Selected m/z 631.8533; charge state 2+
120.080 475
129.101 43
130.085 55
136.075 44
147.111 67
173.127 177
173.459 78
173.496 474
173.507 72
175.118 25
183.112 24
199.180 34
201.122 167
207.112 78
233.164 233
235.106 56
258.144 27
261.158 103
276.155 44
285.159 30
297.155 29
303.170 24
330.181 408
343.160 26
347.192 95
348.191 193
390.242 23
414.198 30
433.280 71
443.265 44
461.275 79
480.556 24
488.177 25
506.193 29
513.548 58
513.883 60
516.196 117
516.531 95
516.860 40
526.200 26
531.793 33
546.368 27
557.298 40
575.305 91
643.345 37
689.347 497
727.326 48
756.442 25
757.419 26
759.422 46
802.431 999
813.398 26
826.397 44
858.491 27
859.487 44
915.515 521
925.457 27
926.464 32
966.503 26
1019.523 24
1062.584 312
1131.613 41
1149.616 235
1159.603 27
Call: LSFLLNS(fo)IAEK
Est. probability: 0.85
Theoretical neutral mass: 1261.6918 Da; Explained intensity: 75%; Bonds covered: 9 of 10; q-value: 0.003; Protein match: BPI fold containing family B member 1 (BPIFB1, A0A4X1T1S8); Order taken from the database: S7-I8
Explained peaks: 120.08 [Imm-F] | 129.10 [y(1)-H2O] | 130.09 [y(1)-NH3] | 147.11 [y(1)] | 173.13 [a(2)] | 183.11 [b(2)-H2O] | 201.12 [b(2)] | 207.11 [int. SF-CO] | 233.16 [int. FL-CO] | 235.11 [int. SF] | 258.14 [y(2)-H2O] | 261.16 [int. FL] | 276.16 [y(2)] | 330.18 [b(3)-H2O] | 343.16 [int. LNS(fo)] | 347.19 [y(3)] | 348.19 [b(3)] | 414.20 [int. NS(fo)IA] | 433.28 [a(4)] | 443.27 [b(4)-H2O] | 461.28 [b(4)] | 531.79 [y(9) 2+] | 557.30 [y(5)-H2O] | 575.31 [y(5)] | 689.35 [y(6)] | 802.43 [y(7)] | 915.52 [y(8)] | 1062.58 [y(9)] | 1131.61 [y(10)-H2O] | 1149.62 [y(10)]

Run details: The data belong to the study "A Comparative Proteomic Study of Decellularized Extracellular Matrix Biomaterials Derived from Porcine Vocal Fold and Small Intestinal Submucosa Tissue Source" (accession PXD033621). Sample origin: Sus scrofa. Experimental condition: material: vocal fold; treatment: decellularized. Digestion: trypsin. Instrument = Orbitrap Fusion.